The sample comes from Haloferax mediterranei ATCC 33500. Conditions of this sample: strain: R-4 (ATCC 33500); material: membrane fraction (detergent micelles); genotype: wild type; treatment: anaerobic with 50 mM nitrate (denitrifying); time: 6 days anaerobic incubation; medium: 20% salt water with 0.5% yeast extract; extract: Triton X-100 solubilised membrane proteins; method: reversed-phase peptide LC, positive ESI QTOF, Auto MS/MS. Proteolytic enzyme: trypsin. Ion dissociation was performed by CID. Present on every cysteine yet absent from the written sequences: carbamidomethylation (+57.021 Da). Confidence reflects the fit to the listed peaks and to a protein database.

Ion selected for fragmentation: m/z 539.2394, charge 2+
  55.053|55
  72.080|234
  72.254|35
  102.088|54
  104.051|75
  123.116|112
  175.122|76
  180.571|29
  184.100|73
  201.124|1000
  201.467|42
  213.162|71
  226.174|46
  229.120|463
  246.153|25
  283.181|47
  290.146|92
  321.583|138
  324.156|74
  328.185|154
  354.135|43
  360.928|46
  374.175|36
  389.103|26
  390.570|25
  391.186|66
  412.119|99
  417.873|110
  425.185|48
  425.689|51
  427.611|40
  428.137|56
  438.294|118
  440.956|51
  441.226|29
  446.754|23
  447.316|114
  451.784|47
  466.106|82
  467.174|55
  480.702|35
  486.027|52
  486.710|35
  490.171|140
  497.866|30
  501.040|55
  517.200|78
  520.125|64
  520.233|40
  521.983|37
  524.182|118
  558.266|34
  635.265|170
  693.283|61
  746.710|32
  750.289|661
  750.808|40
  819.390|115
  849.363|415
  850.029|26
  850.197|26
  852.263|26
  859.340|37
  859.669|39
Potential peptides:
1. DLVDDETDR, firm, 99%
Mods: none
Chemical formula: C42H68N12O21
Calculated monoisotopic mass: 1076.4622 Da
Precursor mass error: +1.9 ppm
Matched intensity: 55%
Cleavages seen: 7 of 8
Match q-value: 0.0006
Protein match: Glutamate--tRNA ligase (gltX, I3R853)
Protein positions: 413-421
Species: Haloferax mediterranei
Observed mass: 1076.464 Da
Order not shown by the fragments: D1-L2
Peak assignments: a2 at 201.124; y6 at 750.289; b2 at 229.120; y7 at 849.363; V immonium at 72.080; y5 at 635.265; b3 at 328.185; y2 at 290.146; y1 at 175.122; LV internal at 213.162; y3 at 391.186; y7^2 iso1 at 425.689; y7^2 at 425.185; y4 at 520.233